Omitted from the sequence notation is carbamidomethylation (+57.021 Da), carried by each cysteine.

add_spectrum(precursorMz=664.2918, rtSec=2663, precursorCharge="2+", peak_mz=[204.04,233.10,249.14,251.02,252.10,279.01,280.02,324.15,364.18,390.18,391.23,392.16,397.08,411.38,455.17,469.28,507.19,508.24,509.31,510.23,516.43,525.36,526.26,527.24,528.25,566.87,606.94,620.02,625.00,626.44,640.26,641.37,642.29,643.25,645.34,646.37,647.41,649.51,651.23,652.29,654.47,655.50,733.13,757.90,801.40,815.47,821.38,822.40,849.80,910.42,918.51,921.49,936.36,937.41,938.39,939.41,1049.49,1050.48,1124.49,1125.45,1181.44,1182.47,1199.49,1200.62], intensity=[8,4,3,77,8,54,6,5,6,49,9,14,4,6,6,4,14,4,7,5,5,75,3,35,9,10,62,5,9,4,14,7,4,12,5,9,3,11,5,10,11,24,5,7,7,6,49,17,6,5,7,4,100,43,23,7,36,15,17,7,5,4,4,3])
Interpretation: DYIDYMHWGK, probability 0.99
Mods: none
Calculated mass: 1326.5703 Da
Precursor error: -0.9 ppm
Bond coverage: 8 of 9
Observed mass: 1326.569 Da
Order not fixed by the main ion series: Y5-M6
What each peak is:
204.04 y2
390.18 y3
527.24 y4
821.38 y6
936.36 y7
1049.49 y8
525.36 y8^2
606.94 y9^2
279.01 b2
392.16 b3
507.19 b4
801.40 b6
938.39 b7
1124.49 b8
1181.44 b9
509.31 y4-H2O
640.26 y5-H2O
918.51 y7-H2O
652.29 b5-H2O
251.02 a2
364.18 a3
910.42 a7
655.50 precursor-H2O^2
391.23 y3 isotope
508.24 b4 isotope
528.25 y4 isotope
641.37 y5-H2O isotope
822.40 y6 isotope
937.41 y7 isotope
939.41 b7 isotope
1050.48 y8 isotope
1125.45 b8 isotope
1182.47 b9 isotope

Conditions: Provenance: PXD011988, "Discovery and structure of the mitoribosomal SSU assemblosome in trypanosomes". Sample: Trypanosoma brucei brucei TREU927. Digestion enzyme: trypsin. The measurements were made on LTQ Orbitrap Elite. Fragment masses are of low resolution, good to about 0.5 m/z.